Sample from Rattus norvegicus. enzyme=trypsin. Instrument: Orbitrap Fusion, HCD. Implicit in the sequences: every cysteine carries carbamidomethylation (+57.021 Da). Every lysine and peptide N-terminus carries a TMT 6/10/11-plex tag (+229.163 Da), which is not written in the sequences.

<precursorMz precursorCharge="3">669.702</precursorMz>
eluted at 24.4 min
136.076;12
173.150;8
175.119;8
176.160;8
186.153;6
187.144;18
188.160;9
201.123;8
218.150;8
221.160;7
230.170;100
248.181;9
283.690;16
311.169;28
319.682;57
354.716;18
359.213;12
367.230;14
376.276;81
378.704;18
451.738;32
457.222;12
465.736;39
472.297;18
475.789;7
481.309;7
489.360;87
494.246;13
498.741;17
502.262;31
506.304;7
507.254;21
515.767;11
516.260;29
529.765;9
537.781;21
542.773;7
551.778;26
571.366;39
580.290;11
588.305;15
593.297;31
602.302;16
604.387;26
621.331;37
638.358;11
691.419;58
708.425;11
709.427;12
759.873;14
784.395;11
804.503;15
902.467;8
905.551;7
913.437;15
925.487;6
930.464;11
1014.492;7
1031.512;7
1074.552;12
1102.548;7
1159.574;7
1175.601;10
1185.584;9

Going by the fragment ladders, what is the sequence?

The precursor m/z of 669.702 at charge 3+ translates to a neutral mass of 2006.084 Da.

y ladder from the C-terminus, baseline water + proton = 19.018:
y1 376.276: +357.258 = K(+229.16)
y2 489.360: +113.084 = L/I
y3 604.387: +115.027 = D
y4 691.419: +87.032 = S
y5 804.503: +113.084 = L/I
y6 905.551: +101.048 = T
Gap between the last y ion and the whole peptide (MH+): 1101.54 = unidentified residues

Here is the b series, read from the N-terminus and starting from a proton (1.007):
b1 367.230: +366.223 = H with the terminal +229.16
b3 638.358: +271.128 = tentatively D + R, order unknown
b5 930.464: +292.106 = tentatively E + Y, order unknown
b6 1031.512: +101.048 = T
b7 1102.548: +71.036 = A

That gives H[271.128 Da][292.106 Da]TATLSDLK; these steps do not settle the rest. L = Leu or Ile.

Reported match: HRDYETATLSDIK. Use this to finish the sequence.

- RD: calculated 271.128, observed 271.128
- YE: calculated 292.106, observed 292.106
Its calculated mass is 2006.084 Da, and the precursor gives 2006.084.

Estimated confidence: confident, 99%
Peak annotations: 136.076 immonium Y, 201.123 int(LS), 230.170 cleaved tag, 311.169 b3-NH3++, 319.682 b3++, 367.230 b1, 376.276 y1, 457.222 b5-NH3++, 465.736 b5++, 489.360 y2, 506.304 b2-NH3, 507.254 b6-H2O++, 516.260 b6++, 542.773 b7-H2O++, 551.778 b7++, 593.297 b8-H2O++, 602.302 b8++, 604.387 y3, 621.331 b3-NH3, 638.358 b3, 691.419 y4, 759.873 b11++, 784.395 b4-NH3, 804.503 y5, 902.467 a5, 905.551 y6, 913.437 b5-NH3, 930.464 b5, 1014.492 b6-NH3, 1031.512 b6, 1074.552 a7, 1102.548 b7, 1185.584 b8-H2O